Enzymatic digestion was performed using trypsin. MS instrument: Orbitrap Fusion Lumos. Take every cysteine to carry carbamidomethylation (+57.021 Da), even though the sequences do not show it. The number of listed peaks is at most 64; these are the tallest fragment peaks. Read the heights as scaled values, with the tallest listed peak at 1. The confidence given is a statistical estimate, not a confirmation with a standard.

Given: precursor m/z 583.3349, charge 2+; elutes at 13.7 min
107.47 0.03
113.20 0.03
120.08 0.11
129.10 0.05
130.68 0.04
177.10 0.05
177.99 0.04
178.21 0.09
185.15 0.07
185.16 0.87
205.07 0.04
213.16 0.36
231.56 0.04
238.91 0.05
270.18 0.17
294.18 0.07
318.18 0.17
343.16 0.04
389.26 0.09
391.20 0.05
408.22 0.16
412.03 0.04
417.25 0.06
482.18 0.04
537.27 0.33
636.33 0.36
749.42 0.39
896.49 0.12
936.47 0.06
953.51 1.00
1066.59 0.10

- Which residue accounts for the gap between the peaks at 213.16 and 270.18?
  The peaks are 57.02 apart, matching glycine (G) with residue mass 57.02.

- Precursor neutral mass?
  Evaluating 2 × (m/z − 1.00728) gives 1164.655 Da.

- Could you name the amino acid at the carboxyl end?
  Lysine, symbol K.

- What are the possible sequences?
  VLGFLVENFK - confident

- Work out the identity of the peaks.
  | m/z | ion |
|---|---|
| 294.18 | y2 |
| 408.22 | y3 |
| 537.27 | y4 |
| 636.33 | y5 |
| 749.42 | y6 |
| 896.49 | y7 |
| 953.51 | y8 |
| 1066.59 | y9 |
| 213.16 | b2 |
| 270.18 | b3 |
| 417.25 | b4 |
| 129.10 | y1-H2O |
| 391.20 | y3-NH3 |
| 936.47 | y8-NH3 |
| 185.16 | a2 |
| 389.26 | a4 |
| 318.18 | int(LGF) |
| 120.08 | Imm-F |

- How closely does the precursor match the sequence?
  Theoretical m/z 583.3344; mass error +0.8 ppm.

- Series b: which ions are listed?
  b2, b3 and b4.

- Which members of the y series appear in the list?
  y2, y3, y4, y5, y6, y7, y8 and y9.